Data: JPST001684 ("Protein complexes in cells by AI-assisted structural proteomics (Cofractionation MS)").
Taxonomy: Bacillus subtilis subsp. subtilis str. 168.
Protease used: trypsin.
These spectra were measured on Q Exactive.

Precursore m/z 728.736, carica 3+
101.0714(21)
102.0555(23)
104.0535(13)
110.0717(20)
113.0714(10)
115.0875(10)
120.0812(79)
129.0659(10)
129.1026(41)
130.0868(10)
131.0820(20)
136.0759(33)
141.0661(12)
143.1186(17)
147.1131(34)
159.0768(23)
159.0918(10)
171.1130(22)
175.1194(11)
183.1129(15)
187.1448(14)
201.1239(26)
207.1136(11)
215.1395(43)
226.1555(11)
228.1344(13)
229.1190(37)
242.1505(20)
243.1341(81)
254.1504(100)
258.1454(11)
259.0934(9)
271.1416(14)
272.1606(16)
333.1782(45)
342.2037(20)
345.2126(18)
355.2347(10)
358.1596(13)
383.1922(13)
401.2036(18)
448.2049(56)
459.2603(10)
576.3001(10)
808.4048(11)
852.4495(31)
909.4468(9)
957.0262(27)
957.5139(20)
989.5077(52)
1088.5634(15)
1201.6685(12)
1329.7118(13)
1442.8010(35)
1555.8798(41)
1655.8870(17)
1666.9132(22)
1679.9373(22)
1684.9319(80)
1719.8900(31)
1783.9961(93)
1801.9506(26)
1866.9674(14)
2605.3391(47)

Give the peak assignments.
imm Q 101.0714 | imm E 102.0555 | imm H 110.0717 | y(1)-H2O 129.1026 | y(1)-NH3 130.0868 | a(2) 131.0820 | imm Y 136.0759 | b(2)-H2O 141.0661 | y(1) 147.1131 | b(2) 159.0768 | int. TL-CO 187.1448 | int. EV-CO 201.1239 | int. TL 215.1395 | int. EV 229.1190 | int. IQ 242.1505 | int. LE 243.1341 | b(3)-H2O 254.1504 | y(2)-H2O 258.1454 | b(3) 272.1606 | y(3) 333.1782 | int. LEV 342.2037 | int. IIQ 355.2347 | int. EVE 358.1596 | b(4)-H2O 383.1922 | b(4) 401.2036 | y(4) 448.2049 | y(5) 576.3001 | y(7) 852.4495 | y(16)^2 957.0262 | y(8) 989.5077 | y(10) 1201.6685 | y(11) 1329.7118 | y(12) 1442.8010 | y(13) 1555.8798 | y(14)-H2O 1666.9132 | y(14) 1684.9319 | y(15) 1783.9961

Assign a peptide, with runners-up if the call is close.
GTLEVEIIQLVHLYKN(+0.98)GEK
Reliability: confident, 99%